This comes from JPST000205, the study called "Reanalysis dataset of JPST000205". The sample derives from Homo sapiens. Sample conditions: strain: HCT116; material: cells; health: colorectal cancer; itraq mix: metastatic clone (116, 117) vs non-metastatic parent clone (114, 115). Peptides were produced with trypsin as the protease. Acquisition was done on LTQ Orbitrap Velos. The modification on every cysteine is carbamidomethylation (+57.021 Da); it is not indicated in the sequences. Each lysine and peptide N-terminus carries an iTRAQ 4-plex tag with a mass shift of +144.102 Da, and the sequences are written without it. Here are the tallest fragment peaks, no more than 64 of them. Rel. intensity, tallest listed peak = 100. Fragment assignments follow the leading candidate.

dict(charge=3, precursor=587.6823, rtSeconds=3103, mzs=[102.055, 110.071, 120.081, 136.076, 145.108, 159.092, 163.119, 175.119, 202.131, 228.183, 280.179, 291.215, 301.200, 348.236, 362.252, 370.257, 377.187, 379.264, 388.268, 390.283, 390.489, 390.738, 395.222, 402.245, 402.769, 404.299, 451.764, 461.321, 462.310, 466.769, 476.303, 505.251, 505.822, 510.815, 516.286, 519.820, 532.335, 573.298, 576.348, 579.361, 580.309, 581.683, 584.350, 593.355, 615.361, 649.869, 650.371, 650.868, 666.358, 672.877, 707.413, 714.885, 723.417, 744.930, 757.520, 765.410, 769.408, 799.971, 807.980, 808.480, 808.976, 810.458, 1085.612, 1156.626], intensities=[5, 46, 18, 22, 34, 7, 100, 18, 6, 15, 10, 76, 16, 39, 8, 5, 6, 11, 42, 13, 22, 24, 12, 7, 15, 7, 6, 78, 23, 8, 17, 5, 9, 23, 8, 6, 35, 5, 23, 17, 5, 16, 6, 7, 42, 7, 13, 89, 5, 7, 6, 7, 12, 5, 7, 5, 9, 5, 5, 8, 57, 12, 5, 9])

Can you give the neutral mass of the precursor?
1760.025 Da, the result of (m/z minus 1.00728) times 3.

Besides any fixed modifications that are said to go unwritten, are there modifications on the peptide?
Nope.

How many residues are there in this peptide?
It contains 10 residues.

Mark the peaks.
mz,ion
120.081,immonium F
145.108,tag ion
291.215,y(1)
348.236,y(2)
402.769,b(3)(2+)
461.321,y(3)
476.303,b(4)(2+)
510.815,b(5)-18(2+)
519.820,b(5)(2+)
532.335,b(2)
576.348,y(4)
581.683,p-18(3+)
584.350,b(6)-18(2+)
593.355,b(6)(2+)
615.361,y(8)(2+)
650.868,b(7)(2+)
672.877,y(9)(2+)
707.413,b(8)(2+)
723.417,y(5)

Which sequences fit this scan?
1. KDKFSFDLGK - confident, 99%